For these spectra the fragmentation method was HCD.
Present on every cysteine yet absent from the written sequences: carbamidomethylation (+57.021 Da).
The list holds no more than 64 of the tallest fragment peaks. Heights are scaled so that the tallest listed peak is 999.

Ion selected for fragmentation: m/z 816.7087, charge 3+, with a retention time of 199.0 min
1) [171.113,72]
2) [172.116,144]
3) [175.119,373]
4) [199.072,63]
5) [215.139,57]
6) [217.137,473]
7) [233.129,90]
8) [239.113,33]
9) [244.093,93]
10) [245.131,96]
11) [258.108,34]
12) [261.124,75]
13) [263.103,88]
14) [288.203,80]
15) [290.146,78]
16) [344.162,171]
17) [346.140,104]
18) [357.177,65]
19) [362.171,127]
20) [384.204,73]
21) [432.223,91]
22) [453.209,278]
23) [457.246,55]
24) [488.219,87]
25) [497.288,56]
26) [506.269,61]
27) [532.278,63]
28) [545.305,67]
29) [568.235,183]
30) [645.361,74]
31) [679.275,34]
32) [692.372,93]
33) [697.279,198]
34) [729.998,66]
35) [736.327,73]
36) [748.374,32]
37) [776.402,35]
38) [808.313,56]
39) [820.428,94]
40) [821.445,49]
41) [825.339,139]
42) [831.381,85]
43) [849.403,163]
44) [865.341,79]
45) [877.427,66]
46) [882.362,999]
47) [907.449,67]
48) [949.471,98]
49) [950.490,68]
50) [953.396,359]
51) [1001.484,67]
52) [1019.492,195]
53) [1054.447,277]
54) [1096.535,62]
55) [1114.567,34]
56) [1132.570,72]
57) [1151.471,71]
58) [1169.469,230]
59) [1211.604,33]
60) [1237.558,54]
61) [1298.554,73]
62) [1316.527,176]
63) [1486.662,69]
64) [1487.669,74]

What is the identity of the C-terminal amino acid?
That is arginine (R).

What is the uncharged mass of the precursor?
That works out to 2447.104 Da: (m/z − 1.00728) × 3.

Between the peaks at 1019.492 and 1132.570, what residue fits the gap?
gap=113.078; residue=leucine or isoleucine (L/I); residue mass=113.084

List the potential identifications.
MIGGEPYTLGLFDTAGQEDYDR
Conf.: almost certain, 99%
Also possible: none found

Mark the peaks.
[(171.113, "internal-IG"), (175.119, "y1"), (215.139, "internal-TL"), (217.137, "a2"), (233.129, "internal-PY-CO"), (244.093, "internal-GGE"), (245.131, "b2"), (258.108, "internal-QE"), (261.124, "internal-PY"), (263.103, "internal-FD"), (290.146, "y2"), (344.162, "internal-PYT-H2O"), (357.177, "internal-IGGE"), (362.171, "internal-PYT"), (453.209, "y3"), (488.219, "b5"), (532.278, "internal-PYTLG"), (568.235, "y4"), (645.361, "internal-PYTLGL"), (679.275, "y5-H2O"), (697.279, "y5"), (808.313, "y6-NH3"), (825.339, "y6"), (831.381, "b8-H2O"), (865.341, "y7-NH3"), (882.362, "y7"), (953.396, "y8"), (1001.484, "b10-H2O"), (1019.492, "b10"), (1054.447, "y9"), (1114.567, "b11-H2O"), (1132.570, "b11"), (1151.471, "y10-H2O"), (1169.469, "y10"), (1316.527, "y11"), (1486.662, "y13"), (1487.669, "y13 iso1")]
Another precursor seems to contribute: THPVEDGIMDAANFEQFLQER [z=3] - b2 239.113, y3 432.223, y4 545.305, y5 692.372, b7 736.327, y6 820.428, y7 949.471, y8 1096.535, b12 1237.558